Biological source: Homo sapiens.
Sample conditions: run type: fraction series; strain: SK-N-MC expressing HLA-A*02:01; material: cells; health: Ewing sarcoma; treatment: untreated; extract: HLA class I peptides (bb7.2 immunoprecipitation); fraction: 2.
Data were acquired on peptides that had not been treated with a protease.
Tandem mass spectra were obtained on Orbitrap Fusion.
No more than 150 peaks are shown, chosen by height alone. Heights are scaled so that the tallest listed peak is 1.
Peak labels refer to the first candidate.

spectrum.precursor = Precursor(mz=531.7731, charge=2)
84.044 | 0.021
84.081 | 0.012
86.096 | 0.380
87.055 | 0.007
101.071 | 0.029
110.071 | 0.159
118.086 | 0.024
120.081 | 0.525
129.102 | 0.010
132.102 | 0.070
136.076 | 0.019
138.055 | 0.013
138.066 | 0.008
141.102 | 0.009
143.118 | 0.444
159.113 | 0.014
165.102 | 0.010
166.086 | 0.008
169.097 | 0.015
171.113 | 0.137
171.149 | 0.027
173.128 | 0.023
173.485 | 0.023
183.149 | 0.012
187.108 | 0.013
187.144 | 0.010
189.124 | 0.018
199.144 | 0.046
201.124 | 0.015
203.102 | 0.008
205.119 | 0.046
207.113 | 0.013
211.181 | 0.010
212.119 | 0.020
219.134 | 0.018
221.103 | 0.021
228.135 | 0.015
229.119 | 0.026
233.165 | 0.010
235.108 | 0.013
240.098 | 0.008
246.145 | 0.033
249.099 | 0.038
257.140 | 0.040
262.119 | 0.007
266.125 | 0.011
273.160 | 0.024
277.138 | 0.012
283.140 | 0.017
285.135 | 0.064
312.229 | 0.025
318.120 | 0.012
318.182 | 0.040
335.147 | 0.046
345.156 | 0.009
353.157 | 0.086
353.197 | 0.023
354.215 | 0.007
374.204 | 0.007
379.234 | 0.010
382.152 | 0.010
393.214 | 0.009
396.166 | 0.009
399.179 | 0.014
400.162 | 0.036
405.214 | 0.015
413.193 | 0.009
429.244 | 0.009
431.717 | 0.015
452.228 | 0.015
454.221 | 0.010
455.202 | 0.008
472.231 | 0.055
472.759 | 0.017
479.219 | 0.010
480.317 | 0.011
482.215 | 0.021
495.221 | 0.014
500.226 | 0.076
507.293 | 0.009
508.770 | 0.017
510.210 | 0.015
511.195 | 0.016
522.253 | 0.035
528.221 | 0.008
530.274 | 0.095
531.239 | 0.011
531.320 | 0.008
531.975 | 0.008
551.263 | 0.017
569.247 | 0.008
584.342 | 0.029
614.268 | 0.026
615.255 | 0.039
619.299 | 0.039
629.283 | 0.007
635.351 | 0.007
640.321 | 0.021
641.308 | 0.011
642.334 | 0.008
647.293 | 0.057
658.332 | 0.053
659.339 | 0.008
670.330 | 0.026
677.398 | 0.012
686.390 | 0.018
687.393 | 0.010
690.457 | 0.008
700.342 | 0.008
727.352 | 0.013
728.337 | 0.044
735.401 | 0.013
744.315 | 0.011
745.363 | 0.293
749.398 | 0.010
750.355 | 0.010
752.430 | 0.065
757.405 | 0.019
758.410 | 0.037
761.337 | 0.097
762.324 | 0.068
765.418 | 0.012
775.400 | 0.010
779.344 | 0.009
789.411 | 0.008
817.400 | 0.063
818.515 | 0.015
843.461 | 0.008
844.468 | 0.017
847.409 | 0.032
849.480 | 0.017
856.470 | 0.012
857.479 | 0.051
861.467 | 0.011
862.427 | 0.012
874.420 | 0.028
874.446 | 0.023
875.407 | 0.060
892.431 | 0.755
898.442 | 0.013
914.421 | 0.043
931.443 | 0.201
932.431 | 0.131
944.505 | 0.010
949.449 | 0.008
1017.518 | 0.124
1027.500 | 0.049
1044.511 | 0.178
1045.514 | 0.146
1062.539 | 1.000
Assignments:
y1: 132.102
y2: 246.145
y3: 393.214
y5: 658.332
y6: 745.363
y7: 892.431
b2: 171.113
b3: 318.182
b4: 405.214
b6: 670.330
b7: 817.400
b8: 931.443
y2-H2O: 228.135
y2-NH3: 229.119
y5-NH3: 641.308
y6-H2O: 727.352
y6-NH3: 728.337
y7-H2O: 874.420
y7-NH3: 875.407
b8-NH3: 914.421
a2: 143.118
a6: 642.334
a7: 789.411
prec: 1062.539
int(FS-CO): 207.113
int(FS): 235.108
int(HF-CO): 257.140
int(FN): 262.119
int(QH): 266.125
int(HF): 285.135
int(SQH-H2O): 335.147
int(SQH): 353.157
int(HFN): 399.179
int(QHF): 413.193
int(FSQH): 500.226
imm Q-NH3: 84.044
imm L/I: 86.096
imm N: 87.055
imm Q: 101.071
imm H: 110.071
imm F: 120.081
y5 isotope: 659.339
Rank 1: GLFSQHFNL
Est. probability: 99%
Theoretical neutral mass: 1061.5294 Da; Precursor error: +2.1 ppm; Matched intensity: 65%; Measured neutral mass: 1061.532 Da; Residues the ladder does not order: G1-L2, Q5-H6